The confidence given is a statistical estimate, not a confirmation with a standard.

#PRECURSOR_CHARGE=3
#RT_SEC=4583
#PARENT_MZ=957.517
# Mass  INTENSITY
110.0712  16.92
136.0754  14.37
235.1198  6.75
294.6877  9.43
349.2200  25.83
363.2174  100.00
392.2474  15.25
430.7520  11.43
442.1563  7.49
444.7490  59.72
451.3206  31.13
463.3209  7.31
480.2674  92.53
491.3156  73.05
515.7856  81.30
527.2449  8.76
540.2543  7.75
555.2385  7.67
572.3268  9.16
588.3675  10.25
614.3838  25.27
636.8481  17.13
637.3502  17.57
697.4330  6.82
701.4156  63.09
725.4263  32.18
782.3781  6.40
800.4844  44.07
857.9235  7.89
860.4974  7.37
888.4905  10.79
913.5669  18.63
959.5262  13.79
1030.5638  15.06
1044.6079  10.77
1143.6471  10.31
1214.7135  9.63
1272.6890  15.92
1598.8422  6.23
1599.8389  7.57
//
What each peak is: 451.32 y1; 614.38 y2; 701.42 y3; 800.48 y4; 913.57 y5; 1044.61 y6; 1214.71 y8; 1598.84 y12; 392.25 b1; 491.32 b2; 588.37 b3; 725.43 b4; 363.22 b4++; 888.49 b5; 444.75 b5++; 959.53 b6; 480.27 b6++; 1030.56 b7; 515.79 b7++; 1143.65 b8; 572.33 b8++; 1272.69 b9; 636.85 b9++; 463.32 a2; 697.43 a4; 860.50 a5; 235.12 internal PH; 442.16 internal PDGN(+0.98)G; 540.25 internal PHYAA; 555.24 internal PDGN(+0.98)GL; 110.07 immonium H; 136.08 immonium Y; 637.35 b9++ iso1; 1599.84 y12 iso1
Sequences that fit:
#1 (+304.21)-SVPHYAAIEPDGN(+0.98)GLMIVSYK(+304.21), probability 0.90
Molecular formula: C118[13C]14H206N26[15N]4O38S | Share of listed intensity explained: 93% | Bond coverage: 16 of 20 | Source protein: NudC domain-containing protein 1 (NUDCD1, Q96RS6) | Residues: 230-250 | Neutral mass: 2869.529 Da

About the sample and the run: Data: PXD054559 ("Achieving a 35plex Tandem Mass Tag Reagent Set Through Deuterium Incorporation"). Taxonomy: Homo sapiens. Sample details: material: cells. Proteolytic enzyme: trypsin. The spectra were recorded with HCD fragmentation.